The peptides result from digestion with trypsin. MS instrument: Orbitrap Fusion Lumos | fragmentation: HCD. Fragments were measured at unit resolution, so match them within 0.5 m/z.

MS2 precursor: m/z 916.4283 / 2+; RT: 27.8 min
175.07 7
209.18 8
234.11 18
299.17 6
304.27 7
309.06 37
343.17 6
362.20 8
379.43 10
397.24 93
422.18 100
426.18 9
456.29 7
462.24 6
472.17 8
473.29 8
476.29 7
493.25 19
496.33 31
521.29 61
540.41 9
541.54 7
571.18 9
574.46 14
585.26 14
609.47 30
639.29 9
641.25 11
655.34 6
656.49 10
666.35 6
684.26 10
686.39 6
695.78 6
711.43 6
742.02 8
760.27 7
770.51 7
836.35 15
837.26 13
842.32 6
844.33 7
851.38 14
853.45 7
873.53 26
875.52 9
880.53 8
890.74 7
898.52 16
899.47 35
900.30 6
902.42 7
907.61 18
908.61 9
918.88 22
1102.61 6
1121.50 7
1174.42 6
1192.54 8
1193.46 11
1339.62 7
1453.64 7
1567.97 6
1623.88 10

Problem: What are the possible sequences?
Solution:
  AHGLNFATSYTGADHNR, probability 0.99

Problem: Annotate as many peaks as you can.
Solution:
175.07 → y1
426.18 → y3
770.51 → y7
1121.50 → y10
1192.54 → y11
1339.62 → y12
1453.64 → y13
1623.88 → y15
209.18 → b2
379.43 → b4
493.25 → b5
711.43 → b7
899.47 → b9
1174.42 → y11-H2O
362.20 → b4-NH3
476.29 → b5-NH3
907.61 → precursor-H2O²⁺
900.30 → b9 iso1

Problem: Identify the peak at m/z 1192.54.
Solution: m/z: 1192.54 | Ion: y11 | Description: the last 11 residues (ATSYTGADHNR), charge 1+

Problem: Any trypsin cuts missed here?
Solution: No missed cleavages.

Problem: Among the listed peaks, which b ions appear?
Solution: b2, b4, b5, b7 and b9.